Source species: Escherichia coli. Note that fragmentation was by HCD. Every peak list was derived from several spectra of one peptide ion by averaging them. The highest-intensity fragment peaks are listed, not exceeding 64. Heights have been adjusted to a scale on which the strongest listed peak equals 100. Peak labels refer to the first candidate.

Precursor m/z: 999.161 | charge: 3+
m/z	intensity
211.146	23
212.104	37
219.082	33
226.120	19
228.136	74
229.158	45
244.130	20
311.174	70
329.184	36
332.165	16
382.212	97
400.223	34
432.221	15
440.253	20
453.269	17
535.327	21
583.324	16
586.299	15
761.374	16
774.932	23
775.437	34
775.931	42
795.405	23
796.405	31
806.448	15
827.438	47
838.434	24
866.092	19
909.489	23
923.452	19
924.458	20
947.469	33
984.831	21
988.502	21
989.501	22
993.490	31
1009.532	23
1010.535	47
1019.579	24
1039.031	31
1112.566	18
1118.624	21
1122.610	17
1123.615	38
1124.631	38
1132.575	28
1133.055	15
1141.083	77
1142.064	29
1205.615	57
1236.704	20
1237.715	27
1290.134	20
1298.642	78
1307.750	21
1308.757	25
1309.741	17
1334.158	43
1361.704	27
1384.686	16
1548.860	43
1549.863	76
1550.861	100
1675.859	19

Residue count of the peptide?
Length: 25 residues.

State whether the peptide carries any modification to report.
Affirmative: carbamylation on the N-terminus.

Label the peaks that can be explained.
226.12 = internal ATA-H2O | 228.14 = b2 | 244.13 = internal ATA | 311.17 = b3-H2O | 329.18 = b3 | 382.21 = b4-H2O | 400.22 = b4 | 453.27 = y7 2+ | 535.33 = y4 | 586.30 = b5 | 806.45 = y6 | 838.43 = y13 2+ | 923.45 = y23 3+ | 924.46 = y15 2+ | 988.50 = y16 2+ | 993.49 = parent-NH3 3+ | 1019.58 = y8 | 1039.03 = y17 2+ | 1112.57 = y18 2+ | 1118.62 = y9 | 1132.58 = y19-NH3 2+ | 1141.08 = y19 2+ | 1205.62 = b11 | 1290.13 = y21-NH3 2+ | 1298.64 = y21 2+ | 1334.16 = y22 2+ | 1361.70 = y11 | 1384.69 = y23 2+ | 1675.86 = y13

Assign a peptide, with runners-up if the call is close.
* [Carbamyl]-LATAWEGFTKGDWQNEVNVRDFIQK | 99%